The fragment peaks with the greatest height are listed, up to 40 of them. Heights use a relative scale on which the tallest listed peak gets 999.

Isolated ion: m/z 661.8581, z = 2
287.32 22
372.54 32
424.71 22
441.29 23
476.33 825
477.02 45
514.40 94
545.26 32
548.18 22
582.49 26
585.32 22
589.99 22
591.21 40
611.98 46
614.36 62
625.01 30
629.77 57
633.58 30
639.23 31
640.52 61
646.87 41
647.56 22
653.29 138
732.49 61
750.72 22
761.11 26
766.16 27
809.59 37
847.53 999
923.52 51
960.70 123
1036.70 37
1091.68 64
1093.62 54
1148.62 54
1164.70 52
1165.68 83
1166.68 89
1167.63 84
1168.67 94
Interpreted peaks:
ion	m/z
b6	847.53
y4	476.33
b7	960.70
b3	514.40
b8	1091.68
b5	732.49
b9	1148.62
y8	923.52
y9	1036.70
y7	809.59
a4	633.58
b1	287.32
Interpretation: (tmt)-GLNFADLMGR
Conf.: 99%
Elemental formula: C55[13C]4H96N15[15N]O16S; Mass error: +0.1 ppm; Share of listed intensity explained: 65%; Taxon: Mus musculus; Neutral mass: 1321.702 Da; Order taken from the database: F4-A5

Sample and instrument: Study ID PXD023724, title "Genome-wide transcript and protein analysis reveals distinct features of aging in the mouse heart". Sample origin: Mus musculus. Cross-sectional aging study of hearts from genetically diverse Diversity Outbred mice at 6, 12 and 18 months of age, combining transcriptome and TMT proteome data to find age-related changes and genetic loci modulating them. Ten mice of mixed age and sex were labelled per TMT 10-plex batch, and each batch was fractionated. Sample details: strain: Diversity Outbred; material: heart; mixed in run: 10 mice of ages 6, 12 and 18 months, both sexes. The protease used was trypsin. The mass spectrometer used was Orbitrap Fusion, with CID as the fragmentation method. The fragment scans are low resolution (about ±0.5 m/z).